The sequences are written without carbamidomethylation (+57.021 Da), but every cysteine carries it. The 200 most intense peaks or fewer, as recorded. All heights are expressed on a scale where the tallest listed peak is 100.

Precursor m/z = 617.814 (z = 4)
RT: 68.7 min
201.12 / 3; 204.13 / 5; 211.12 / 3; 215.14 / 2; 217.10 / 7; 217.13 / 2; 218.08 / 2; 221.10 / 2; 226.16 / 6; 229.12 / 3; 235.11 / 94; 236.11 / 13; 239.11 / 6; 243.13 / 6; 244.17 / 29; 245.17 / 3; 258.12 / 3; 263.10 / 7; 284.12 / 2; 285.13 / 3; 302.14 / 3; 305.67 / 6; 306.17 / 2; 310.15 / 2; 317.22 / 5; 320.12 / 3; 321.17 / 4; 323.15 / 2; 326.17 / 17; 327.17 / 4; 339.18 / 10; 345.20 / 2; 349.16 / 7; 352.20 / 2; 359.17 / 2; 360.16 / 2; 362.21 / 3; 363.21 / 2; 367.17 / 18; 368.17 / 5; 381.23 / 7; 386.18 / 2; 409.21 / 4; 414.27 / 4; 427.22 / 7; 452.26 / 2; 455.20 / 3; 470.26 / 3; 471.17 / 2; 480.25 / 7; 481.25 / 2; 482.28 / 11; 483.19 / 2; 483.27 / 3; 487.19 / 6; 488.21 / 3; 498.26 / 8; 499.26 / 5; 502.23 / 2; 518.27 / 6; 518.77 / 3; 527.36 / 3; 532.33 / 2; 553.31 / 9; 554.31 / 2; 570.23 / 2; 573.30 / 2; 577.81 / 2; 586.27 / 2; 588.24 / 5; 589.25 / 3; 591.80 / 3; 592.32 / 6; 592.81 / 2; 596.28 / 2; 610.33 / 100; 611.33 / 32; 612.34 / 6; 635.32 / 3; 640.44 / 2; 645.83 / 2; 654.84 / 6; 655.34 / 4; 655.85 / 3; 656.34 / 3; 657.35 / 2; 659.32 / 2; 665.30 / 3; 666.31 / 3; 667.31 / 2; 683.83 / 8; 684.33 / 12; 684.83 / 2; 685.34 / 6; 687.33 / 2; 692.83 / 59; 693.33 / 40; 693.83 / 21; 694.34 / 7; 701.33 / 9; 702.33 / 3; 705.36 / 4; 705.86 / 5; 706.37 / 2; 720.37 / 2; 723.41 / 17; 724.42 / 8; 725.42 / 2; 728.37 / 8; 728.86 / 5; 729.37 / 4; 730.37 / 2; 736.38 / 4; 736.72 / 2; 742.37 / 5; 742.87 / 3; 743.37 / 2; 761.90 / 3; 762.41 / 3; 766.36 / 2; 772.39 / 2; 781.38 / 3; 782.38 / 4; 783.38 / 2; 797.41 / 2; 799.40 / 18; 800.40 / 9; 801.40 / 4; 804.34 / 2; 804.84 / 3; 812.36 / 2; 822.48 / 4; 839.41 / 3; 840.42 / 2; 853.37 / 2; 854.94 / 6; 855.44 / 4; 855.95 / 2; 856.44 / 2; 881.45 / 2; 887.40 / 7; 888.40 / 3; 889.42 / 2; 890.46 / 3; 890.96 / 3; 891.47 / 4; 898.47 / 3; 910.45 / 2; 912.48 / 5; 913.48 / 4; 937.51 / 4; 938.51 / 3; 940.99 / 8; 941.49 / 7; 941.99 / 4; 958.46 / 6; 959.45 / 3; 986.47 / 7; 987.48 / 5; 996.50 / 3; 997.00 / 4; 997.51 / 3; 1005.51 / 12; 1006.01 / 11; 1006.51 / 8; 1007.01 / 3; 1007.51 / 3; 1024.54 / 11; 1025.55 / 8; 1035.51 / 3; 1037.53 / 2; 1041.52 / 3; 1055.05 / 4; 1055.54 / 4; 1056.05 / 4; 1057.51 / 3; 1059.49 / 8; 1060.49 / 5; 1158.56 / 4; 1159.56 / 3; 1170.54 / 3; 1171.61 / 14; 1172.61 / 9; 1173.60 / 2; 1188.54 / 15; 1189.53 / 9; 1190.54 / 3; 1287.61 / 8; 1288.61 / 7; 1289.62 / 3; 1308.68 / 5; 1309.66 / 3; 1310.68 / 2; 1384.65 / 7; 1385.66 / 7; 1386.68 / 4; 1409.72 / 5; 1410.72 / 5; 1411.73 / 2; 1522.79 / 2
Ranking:
  DFPVETAWLTHFSDVIGATHPK [0.99]
Modified residues: none | Intensity explained: 56% | Backbone bonds with an ion: 19 of 21 | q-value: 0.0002 | From protein: Spondin-1 (LOC113523609, A0ABM3MZL2) | Position in protein: 194-215 | Measured neutral mass: 2467.227 Da
Peak annotations:
610.33,y6
235.11,a2
611.33,y6 13C
244.17,y2
367.17,GATH internal
326.17,PVE internal
723.41,y7
1171.61,y11
236.11,a2 13C
1005.51,y18^2+
684.33,PVETAW internal
1024.54,y10
1006.01,y18^2+ 13C
482.28,y4
553.31,y5
1172.61,y11 13C
940.99,y17^2+
1025.55,y10 13C
498.26,PVETA internal
1006.51,y18^2+ 13C2
263.10,b2
427.22,PVET internal
381.23,y3
941.49,y17^2+ 13C
654.84,y12^2+
612.34,y6 13C2
305.67,y6^2+
958.46,b17^2+
487.19,HFSD internal
239.11,TH internal
685.34,PVETAW internal 13C
592.32,y6-H2O
854.94,y15^2+
226.16,y2-H2O
1409.72,y13
499.26,PVETA internal 13C
705.86,y13^2+ 13C
368.17,THF-H2O internal
742.37,b20^3+
1308.68,y12
1410.72,y13 13C
937.51,y9
855.44,y15^2+ 13C
941.99,y17^2+ 13C2
655.34,y12^2+ 13C
327.17,PVE internal 13C
822.48,y8
1055.05,y19^2+
997.00,y18-H2O^2+ 13C
891.47,y16^2+ 13C2
705.36,y13^2+
201.12,VE-CO internal
890.96,y16^2+ 13C
258.12,AW internal
997.51,y18-H2O^2+ 13C2
362.21,y7^2+
762.41,y14^2+ 13C
229.12,VE internal
890.46,y16^2+
1007.01,y18^2+ 13C3
761.90,y14^2+
285.13,HF internal
996.50,y18-H2O^2+
245.17,y2 13C
302.14,ETA internal
211.12,TH-CO internal
655.85,y12^2+ 13C2
1035.51,b19-H2O^2+
938.51,y9 13C
1041.52,b9-H2O
1522.79,y14
363.21,y3-H2O
306.17,y6^2+ 13C
360.16,b3
1411.73,y13 13C2
215.14,LT internal
881.45,y16-H2O^2+
386.18,THF internal
352.20,LTH internal
221.10,TH-H2O internal
359.17,TAW internal
766.36,b13^2+
284.12,ETA-H2O internal
645.83,y12-H2O^2+
310.15,ATH internal
554.31,y5 13C

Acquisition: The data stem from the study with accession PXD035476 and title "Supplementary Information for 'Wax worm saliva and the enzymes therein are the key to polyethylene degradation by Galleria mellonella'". Biological source: Galleria mellonella. Recorded for this sample: material: saliva; time: larva; medium: beeswax. Proteolysis was carried out with trypsin. Data acquired on Q Exactive HF.